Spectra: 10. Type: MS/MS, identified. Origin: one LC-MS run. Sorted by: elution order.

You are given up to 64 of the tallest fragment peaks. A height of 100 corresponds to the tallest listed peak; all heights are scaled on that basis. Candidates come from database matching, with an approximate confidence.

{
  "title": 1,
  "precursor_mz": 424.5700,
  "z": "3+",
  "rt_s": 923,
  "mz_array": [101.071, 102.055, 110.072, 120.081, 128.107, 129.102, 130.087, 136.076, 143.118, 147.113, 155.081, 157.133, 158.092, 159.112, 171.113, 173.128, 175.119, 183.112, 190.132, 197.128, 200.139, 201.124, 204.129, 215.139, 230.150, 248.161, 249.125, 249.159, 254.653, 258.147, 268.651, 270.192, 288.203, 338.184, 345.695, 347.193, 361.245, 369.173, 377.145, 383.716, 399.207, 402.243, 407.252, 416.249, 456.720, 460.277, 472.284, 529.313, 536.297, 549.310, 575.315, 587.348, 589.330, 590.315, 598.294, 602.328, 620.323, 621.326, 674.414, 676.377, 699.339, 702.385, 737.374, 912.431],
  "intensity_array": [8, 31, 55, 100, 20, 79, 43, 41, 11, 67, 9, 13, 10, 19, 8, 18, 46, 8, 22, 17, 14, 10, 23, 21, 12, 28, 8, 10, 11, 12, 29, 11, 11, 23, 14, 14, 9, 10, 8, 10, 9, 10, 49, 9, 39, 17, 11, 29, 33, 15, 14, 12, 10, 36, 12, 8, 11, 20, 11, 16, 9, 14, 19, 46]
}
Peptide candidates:
* TREPGGTLLAEK | high
Fragment annotation: {"102.06": "imm E", "129.10": "y1-H2O", "130.09": "y1-NH3", "147.11": "y1", "258.15": "y2-H2O", "347.19": "y3", "460.28": "y4", "598.29": "b6", "674.41": "y6", "699.34": "b7"}
Apparently also in the isolation window: RLHEFGGDITK, charge 3, m/z 424.89; its peaks: y2 248.16, b2 270.19, y3 361.25, b3 407.25, b4 536.30, y6 590.32, b8 912.43

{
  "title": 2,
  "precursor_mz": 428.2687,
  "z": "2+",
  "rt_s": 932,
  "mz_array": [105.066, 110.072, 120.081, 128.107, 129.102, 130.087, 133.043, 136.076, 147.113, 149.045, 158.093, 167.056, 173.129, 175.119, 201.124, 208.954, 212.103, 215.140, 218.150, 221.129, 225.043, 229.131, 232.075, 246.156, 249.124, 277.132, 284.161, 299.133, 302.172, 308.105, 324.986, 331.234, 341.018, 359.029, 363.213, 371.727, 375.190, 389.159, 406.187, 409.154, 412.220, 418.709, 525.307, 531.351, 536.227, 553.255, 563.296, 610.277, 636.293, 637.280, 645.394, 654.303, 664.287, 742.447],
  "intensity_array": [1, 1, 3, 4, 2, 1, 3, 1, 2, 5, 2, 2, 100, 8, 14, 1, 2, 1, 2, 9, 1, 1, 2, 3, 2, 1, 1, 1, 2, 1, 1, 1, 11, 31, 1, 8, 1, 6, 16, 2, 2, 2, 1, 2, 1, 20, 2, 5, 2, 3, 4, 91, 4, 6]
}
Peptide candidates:
* IPNSIIAK | high
Fragment annotation: {"129.10": "y1-H2O", "130.09": "y1-NH3", "147.11": "y1", "201.12": "y2-NH3", "218.15": "y2", "331.23": "y3", "363.21": "y7-NH3²⁺", "371.73": "y7²⁺", "412.22": "b4", "525.31": "b5", "531.35": "y5", "645.39": "y6", "742.45": "y7"}
Apparently also in the isolation window: SITFC[+57.0215]AR, charge 2, m/z 427.71; its peaks: y1 175.12, y2 246.16, b3 302.17, y3 406.19, y4 553.26, y5 654.30

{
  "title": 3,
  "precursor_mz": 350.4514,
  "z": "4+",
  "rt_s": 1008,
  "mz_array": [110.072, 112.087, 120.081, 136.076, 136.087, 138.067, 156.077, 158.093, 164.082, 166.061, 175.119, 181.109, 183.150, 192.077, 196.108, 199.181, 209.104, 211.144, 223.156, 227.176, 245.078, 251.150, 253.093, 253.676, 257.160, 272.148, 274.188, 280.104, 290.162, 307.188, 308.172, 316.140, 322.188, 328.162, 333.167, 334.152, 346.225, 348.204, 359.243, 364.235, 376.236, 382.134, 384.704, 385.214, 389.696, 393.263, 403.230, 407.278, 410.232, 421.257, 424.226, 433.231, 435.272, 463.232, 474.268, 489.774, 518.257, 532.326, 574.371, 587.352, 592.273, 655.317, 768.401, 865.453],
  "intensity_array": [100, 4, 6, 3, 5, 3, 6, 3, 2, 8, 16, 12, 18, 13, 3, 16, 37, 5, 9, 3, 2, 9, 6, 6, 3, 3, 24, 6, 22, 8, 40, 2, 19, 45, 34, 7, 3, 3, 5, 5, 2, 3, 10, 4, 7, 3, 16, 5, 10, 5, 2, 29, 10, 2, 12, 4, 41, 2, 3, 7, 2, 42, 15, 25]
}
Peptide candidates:
* VAHIIPLHDEVR | very high
Fragment annotation: {"110.07": "imm H", "112.09": "imm R-NH3", "158.09": "y1-NH3", "175.12": "y1", "181.11": "internal-AH-CO", "183.15": "internal-IP-CO", "199.18": "internal-II-CO", "209.10": "internal-AH", "211.14": "internal-IP", "223.16": "internal-HI-CO", "227.18": "internal-II", "245.08": "internal-DE", "251.15": "internal-HI", "253.09": "internal-HD", "257.16": "y2-NH3", "274.19": "y2", "290.16": "b3-H2O", "308.17": "b3", "322.19": "internal-AHI", "328.16": "y5²⁺", "348.20": "internal-PLH", "364.24": "internal-HII", "382.13": "internal-HDE", "384.70": "y6²⁺", "393.26": "a4", "403.23": "y3", "410.23": "y10³⁺", "421.26": "b4", "424.23": "y7-H2O²⁺", "433.23": "y7²⁺", "435.27": "internal-AHII", "463.23": "internal-PLHD", "489.77": "y8²⁺", "518.26": "y4", "592.27": "internal-PLHDE", "655.32": "y5", "768.40": "y6", "865.45": "y7"}

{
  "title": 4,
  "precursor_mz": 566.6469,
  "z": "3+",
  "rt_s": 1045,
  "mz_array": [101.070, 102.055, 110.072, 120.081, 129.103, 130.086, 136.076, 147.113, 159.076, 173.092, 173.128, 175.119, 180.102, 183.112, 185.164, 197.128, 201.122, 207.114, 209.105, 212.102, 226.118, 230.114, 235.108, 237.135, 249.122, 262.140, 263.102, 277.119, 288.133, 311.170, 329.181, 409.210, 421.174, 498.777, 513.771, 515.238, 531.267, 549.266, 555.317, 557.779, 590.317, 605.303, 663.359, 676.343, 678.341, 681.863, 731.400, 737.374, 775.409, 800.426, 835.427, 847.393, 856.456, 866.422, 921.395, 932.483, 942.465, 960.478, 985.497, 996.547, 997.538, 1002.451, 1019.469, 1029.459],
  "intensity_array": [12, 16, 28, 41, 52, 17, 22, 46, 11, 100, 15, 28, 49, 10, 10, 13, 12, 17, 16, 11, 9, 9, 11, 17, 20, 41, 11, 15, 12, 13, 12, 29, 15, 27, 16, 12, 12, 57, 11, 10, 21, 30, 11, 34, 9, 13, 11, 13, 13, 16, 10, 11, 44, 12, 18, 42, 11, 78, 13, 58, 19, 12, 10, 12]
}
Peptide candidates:
* LM[+15.9949]GATVIPVHSGSATLK | high
Fragment annotation: {"110.07": "imm H", "129.10": "y1-H2O", "130.09": "y1-NH3", "147.11": "y1", "197.13": "b2-CH4SO", "498.78": "y10²⁺", "555.32": "y11²⁺", "590.32": "b12²⁺", "800.43": "y8", "996.55": "y10"}

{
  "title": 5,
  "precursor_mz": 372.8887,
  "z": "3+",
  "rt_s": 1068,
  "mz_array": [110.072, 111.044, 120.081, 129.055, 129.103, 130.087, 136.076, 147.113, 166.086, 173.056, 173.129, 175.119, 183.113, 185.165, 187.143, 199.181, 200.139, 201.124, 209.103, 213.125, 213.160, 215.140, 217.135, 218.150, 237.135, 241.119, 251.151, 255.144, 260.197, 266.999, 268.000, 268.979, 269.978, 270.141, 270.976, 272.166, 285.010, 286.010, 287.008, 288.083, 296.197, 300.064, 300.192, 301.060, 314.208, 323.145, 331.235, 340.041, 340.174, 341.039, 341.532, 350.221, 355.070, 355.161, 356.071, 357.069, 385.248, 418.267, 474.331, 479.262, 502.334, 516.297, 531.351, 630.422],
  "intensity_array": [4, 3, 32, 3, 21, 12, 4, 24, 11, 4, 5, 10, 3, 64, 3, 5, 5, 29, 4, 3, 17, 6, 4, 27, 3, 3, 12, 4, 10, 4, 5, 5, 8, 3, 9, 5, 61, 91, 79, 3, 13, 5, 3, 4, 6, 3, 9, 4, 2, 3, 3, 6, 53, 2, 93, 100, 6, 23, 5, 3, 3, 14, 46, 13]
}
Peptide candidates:
* NQRPFTLIK | high
Fragment annotation: {"120.08": "imm F", "129.10": "y1-H2O", "130.09": "y1-NH3", "147.11": "y1", "187.14": "y3²⁺", "260.20": "y2", "474.33": "y4"}

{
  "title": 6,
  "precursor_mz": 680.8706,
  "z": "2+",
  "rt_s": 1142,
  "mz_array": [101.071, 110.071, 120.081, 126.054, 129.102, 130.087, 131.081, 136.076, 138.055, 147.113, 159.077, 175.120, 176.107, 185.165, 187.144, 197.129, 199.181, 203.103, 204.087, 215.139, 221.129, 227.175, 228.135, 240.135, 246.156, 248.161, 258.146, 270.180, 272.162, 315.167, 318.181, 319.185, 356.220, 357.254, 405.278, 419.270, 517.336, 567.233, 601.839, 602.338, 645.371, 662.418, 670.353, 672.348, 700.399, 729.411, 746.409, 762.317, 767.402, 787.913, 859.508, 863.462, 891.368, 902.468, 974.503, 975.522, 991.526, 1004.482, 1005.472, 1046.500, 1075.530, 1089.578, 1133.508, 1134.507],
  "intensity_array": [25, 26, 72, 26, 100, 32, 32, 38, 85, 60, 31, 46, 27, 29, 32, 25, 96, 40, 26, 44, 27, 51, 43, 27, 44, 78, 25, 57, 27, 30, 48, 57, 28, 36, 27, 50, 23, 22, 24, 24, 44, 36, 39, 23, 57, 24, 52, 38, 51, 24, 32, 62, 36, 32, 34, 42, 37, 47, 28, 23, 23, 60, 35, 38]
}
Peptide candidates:
* SALNSELEKIEK | high
Fragment annotation: {"129.10": "y1-H2O", "130.09": "y1-NH3", "131.08": "a2", "147.11": "y1", "159.08": "b2", "258.15": "y2-H2O", "272.16": "b3", "517.34": "y4", "601.84": "y10²⁺", "602.34": "y10²⁺ M+1", "1089.58": "y9"}

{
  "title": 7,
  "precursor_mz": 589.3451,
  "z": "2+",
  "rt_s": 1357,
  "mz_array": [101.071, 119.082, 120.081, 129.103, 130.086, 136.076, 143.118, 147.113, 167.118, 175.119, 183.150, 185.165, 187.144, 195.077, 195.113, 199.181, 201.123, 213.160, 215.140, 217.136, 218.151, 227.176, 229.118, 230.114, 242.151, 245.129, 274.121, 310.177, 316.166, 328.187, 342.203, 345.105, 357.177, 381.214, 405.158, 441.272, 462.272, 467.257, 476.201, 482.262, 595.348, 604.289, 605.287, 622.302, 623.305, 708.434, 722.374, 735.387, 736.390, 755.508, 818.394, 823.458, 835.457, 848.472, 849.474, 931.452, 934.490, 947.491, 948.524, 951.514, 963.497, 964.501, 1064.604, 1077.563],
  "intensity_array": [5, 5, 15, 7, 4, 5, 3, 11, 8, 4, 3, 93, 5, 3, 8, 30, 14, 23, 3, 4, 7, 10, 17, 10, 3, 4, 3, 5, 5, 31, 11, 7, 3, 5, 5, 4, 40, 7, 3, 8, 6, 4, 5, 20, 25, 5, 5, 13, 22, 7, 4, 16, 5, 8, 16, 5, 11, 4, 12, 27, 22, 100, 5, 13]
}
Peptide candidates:
* LLQDLLTAYK | very high
Fragment annotation: {"101.07": "imm Q", "129.10": "y1-H2O", "130.09": "y1-NH3", "136.08": "imm Y", "147.11": "y1", "199.18": "a2", "227.18": "b2", "310.18": "y2", "381.21": "y3", "467.26": "y8-H2O²⁺", "482.26": "y4", "595.35": "y5", "708.43": "y6", "823.46": "y7", "934.49": "y8-NH3", "951.51": "y8", "1064.60": "y9"}
Apparently also in the isolation window: VIDLIC[+57.0215]PFAK, charge 2, m/z 588.33; its peaks: b2 213.16, y2 218.15, b3 328.19, b4 441.27, y4 462.27, y5 622.30, y6 735.39, y7 848.47, y8 963.50

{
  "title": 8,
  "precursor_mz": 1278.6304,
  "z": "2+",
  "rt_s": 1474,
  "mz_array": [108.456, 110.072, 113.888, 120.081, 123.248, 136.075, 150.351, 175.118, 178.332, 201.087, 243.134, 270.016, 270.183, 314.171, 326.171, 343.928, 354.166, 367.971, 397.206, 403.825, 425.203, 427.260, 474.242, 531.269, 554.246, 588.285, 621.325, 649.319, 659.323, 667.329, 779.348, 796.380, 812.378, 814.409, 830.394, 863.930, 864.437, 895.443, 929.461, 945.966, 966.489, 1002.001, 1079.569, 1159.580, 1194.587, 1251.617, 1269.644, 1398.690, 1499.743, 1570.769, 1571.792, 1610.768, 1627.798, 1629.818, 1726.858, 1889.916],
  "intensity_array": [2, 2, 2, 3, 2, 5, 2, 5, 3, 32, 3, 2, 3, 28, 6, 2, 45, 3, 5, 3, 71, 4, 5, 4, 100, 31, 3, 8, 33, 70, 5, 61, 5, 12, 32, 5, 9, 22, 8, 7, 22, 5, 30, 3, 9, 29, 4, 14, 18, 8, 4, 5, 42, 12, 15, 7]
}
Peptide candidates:
* [-17.0265]-QELAELYVGATFGDLAVHAGGGQNR | very high
Fragment annotation: {"110.07": "imm H", "120.08": "imm F", "136.08": "imm Y", "175.12": "y1", "201.09": "internal-AE", "243.13": "internal-EL", "314.17": "internal-ELA", "326.17": "a3", "354.17": "b3", "397.21": "a4", "425.20": "b4", "474.24": "y4", "531.27": "y5", "554.25": "b5", "588.29": "y6", "649.32": "b6-H2O", "659.32": "y7", "667.33": "b6", "779.35": "y8-NH3", "796.38": "y8", "812.38": "b7-H2O", "814.41": "y17²⁺", "830.39": "b7", "863.93": "y18²⁺", "864.44": "y18²⁺ M+1", "895.44": "y9", "929.46": "b8", "966.49": "y10", "1002.00": "y20²⁺", "1079.57": "y11", "1194.59": "y12", "1251.62": "y13", "1398.69": "y14", "1499.74": "y15", "1570.77": "y16", "1610.77": "y17-NH3", "1627.80": "y17", "1726.86": "y18", "1889.92": "y19"}

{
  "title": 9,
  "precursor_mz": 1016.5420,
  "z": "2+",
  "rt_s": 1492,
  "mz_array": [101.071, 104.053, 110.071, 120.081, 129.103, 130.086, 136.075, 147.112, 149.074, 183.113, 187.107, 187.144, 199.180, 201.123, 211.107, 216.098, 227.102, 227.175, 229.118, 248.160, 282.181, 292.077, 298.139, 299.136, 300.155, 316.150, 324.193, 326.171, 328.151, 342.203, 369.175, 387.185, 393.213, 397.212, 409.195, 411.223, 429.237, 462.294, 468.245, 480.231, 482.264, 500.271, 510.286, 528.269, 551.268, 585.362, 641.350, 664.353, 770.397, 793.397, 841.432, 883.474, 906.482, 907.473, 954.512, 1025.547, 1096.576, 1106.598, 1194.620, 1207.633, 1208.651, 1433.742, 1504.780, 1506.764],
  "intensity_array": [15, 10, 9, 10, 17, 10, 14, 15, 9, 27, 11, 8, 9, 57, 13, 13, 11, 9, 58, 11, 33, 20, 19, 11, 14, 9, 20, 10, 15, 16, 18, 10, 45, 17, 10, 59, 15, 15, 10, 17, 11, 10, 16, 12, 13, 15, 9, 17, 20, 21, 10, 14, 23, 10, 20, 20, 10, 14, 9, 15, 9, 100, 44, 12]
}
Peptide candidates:
* EVLSVAPETSIIELAAMMK | very high
Fragment annotation: {"104.05": "imm M", "129.10": "y1-H2O", "130.09": "y1-NH3", "147.11": "y1", "187.11": "internal-SV", "199.18": "internal-II-CO", "201.12": "a2", "211.11": "b2-H2O", "227.10": "internal-PE", "227.18": "internal-II", "229.12": "b2", "298.14": "internal-APE", "324.19": "b3-H2O", "328.15": "internal-PET", "342.20": "b3", "397.21": "internal-VAPE", "409.20": "y3", "411.22": "b4-H2O", "429.24": "b4", "480.23": "y4", "510.29": "y9²⁺", "528.27": "internal-PETSI", "551.27": "y5", "641.35": "internal-PETSII", "664.35": "y6", "793.40": "y7", "906.48": "y8", "1106.60": "y10", "1207.63": "y11", "1433.74": "y13", "1504.78": "y14"}

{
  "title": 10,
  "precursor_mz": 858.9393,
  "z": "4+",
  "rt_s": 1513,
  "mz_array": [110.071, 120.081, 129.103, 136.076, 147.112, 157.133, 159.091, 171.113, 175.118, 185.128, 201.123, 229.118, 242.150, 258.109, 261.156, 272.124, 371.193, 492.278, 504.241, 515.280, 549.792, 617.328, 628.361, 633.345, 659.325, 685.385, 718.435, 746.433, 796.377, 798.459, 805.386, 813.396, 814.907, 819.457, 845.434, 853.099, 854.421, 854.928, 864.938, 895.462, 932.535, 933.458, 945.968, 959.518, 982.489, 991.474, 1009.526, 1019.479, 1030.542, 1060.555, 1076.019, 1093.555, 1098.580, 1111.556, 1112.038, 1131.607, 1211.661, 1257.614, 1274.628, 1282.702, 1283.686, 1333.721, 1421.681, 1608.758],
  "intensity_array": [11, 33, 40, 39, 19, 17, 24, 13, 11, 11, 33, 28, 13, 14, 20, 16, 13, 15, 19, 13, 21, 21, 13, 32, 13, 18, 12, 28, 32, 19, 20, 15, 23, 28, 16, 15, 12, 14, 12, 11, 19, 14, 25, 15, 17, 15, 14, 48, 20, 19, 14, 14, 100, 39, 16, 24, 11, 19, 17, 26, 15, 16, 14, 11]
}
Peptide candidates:
* KATVDLGLNADIALGDGTVSTYFQHDILNENK | very high
Fragment annotation: {"110.07": "imm H", "120.08": "imm F", "129.10": "y1-H2O", "136.08": "imm Y", "147.11": "y1", "157.13": "internal-IA-CO", "171.11": "internal-LG", "185.13": "internal-IA", "201.12": "internal-TV", "229.12": "internal-DL", "242.15": "internal-ALG", "261.16": "y2", "371.19": "internal-ADIA", "492.28": "b10²⁺", "504.24": "y4", "515.28": "b5", "549.79": "b11²⁺", "617.33": "y5", "628.36": "b6", "633.35": "b13-NH3²⁺", "685.39": "b7", "796.38": "y13-NH3²⁺", "798.46": "b8", "845.43": "y7", "854.42": "y14²⁺", "854.93": "b18-NH3²⁺", "933.46": "y16²⁺", "982.49": "y8", "1019.48": "y18²⁺", "1076.02": "y19²⁺", "1098.58": "b11", "1111.56": "y20²⁺", "1211.66": "b12", "1257.61": "y10", "1282.70": "b13", "1608.76": "y13"}

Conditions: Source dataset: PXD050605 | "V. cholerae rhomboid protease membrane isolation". Organism(s): Vibrio cholerae O1 biovar El Tor str. N16961. Membrane fractions of Vibrio cholerae wild type, a glpG deletion mutant and an rssP insertion mutant were compared by label-free proteomics. The aim was to find proteins that need the rhomboid proteases GlpG or RssP for membrane localization. The sample: strain: N16961; material: membrane fraction; fraction: gel band 10. The proteins underwent trypsin digestion. The data come from Orbitrap Fusion Lumos.